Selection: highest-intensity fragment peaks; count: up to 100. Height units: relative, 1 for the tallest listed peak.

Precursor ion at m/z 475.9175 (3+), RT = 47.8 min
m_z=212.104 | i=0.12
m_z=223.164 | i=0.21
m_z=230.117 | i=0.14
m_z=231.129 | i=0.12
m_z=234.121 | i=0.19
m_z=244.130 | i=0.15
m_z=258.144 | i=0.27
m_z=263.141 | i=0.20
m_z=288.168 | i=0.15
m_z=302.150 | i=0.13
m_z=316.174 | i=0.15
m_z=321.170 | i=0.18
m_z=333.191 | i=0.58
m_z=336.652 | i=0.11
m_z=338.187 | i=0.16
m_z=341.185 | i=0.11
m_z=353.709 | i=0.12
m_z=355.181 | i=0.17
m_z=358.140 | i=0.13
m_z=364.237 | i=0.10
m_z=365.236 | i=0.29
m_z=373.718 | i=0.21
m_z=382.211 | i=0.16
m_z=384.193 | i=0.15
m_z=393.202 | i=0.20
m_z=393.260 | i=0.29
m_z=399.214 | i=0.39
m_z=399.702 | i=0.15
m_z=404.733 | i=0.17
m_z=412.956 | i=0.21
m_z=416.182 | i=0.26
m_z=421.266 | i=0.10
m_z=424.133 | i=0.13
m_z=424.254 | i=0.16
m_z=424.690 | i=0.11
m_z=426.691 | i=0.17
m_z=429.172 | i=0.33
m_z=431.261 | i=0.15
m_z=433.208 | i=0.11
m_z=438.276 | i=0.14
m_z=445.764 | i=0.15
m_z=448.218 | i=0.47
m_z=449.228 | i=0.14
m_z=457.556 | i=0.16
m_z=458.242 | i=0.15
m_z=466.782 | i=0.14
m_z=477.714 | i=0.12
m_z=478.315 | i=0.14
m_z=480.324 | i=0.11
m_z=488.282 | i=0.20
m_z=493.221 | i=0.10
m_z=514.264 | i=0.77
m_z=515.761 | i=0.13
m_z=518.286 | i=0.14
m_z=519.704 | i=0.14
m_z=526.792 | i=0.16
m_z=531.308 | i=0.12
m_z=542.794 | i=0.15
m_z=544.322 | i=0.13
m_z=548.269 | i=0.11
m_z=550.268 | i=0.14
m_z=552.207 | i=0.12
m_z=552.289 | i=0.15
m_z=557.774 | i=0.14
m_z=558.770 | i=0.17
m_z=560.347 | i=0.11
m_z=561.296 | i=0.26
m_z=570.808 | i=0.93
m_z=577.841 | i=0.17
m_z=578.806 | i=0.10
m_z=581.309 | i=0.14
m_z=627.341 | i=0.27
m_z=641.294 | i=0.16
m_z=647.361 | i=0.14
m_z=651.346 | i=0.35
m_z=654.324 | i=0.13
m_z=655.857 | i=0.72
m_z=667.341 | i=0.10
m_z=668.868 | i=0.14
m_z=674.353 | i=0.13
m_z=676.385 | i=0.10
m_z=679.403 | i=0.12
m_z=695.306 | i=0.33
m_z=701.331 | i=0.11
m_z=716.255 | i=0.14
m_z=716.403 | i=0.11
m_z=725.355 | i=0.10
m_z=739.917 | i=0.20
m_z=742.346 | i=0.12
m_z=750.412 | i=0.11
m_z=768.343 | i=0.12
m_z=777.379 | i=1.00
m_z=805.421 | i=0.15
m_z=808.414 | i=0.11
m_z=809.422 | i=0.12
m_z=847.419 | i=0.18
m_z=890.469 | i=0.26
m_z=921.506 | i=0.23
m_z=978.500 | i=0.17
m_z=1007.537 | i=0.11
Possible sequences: {"DGLLHISEIDWK": "near certain, 99%"}
Calculated monoisotopic mass: 1424.7300 Da
Intensity explained: 29%
Cleavages seen: 9 of 11
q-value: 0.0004
Source protein: Polyribonucleotide nucleotidyltransferase (pnp, A0AA37KL73)
Taxon: Phocaeicola dorei
Precursor neutral mass: 1424.731 Da
Residues whose order the peaks leave open: S7-E8, W11-K12
Fragment ions: {"a3": 258.144, "y2": 333.191, "y3": 448.218, "y8++": 514.264, "y4": 561.296, "y9++": 570.808, "y10++": 627.341, "y11++": 655.857, "y6": 777.379, "b8-H2O": 847.419, "y7": 890.469}

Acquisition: Derived from Phocaeicola dorei CL02T00C15. Sample details: strain: CL02T00C15; medium: SAB+ broth. Digestion protease: trypsin. Analysis was carried out on timsTOF Pro.